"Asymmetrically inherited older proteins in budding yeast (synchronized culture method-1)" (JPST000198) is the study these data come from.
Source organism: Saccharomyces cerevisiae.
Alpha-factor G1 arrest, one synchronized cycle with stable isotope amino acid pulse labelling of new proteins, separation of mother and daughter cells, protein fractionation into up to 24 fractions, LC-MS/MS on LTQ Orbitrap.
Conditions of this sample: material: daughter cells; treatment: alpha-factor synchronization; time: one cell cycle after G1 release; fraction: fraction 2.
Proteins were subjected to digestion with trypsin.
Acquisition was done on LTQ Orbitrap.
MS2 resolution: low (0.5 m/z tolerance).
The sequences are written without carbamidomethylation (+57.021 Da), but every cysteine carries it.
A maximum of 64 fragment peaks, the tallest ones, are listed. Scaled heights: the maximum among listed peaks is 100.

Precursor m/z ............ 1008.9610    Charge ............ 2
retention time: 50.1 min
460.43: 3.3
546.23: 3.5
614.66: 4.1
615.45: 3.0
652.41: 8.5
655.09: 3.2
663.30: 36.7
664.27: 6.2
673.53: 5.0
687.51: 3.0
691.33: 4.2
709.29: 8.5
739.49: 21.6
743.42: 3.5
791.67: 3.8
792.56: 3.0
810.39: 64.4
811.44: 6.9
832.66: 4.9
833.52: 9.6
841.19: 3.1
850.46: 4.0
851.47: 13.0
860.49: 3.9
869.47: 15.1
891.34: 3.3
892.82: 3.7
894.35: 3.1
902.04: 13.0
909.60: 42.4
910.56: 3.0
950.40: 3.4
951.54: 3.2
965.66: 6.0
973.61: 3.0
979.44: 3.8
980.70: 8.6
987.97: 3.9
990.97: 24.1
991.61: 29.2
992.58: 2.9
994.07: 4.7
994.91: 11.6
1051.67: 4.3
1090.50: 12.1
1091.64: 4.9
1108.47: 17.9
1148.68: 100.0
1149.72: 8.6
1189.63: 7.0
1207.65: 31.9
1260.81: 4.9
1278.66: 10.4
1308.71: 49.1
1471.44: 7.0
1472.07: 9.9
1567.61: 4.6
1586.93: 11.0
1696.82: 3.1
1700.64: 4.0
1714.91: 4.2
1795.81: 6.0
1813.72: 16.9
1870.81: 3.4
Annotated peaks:
652.41  y6
739.49  y7 +S
810.39  y8 +A
909.60  y9 +V
980.70  y10 +A
1051.67  y11 +A
1148.68  y12 +P
1308.71  y13 +C
655.09  y13(2+)
1586.93  y15 +DY
902.04  y17(2+) +SE
546.23  b5
709.29  b6 +Y
869.47  b7 +C
1108.47  b10 +PAA
1207.65  b11 +V
1278.66  b12 +A
1567.61  b15 +SSD
1714.91  b16 +F
1813.72  b17 +V
1870.81  b18 +G
691.33  b6-18
851.47  b7-18
1090.50  b10-18
1189.63  b11-18
1260.81  b12-18
1696.82  b16-18
1795.81  b17-18
811.44  y8 M+1
910.56  y9 M+1
1091.64  b10-18 M+1
1149.72  y12 M+1
Candidates: {"ITSEDYCPAAVASSDFVGK": "99%"}
Modified residues: only the fixed ones
Theoretical neutral mass: 2015.9146 Da
Error: -3.6 ppm
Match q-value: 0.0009
Source protein: Arginyl-tRNA--protein transferase 1 (ATE1, P16639)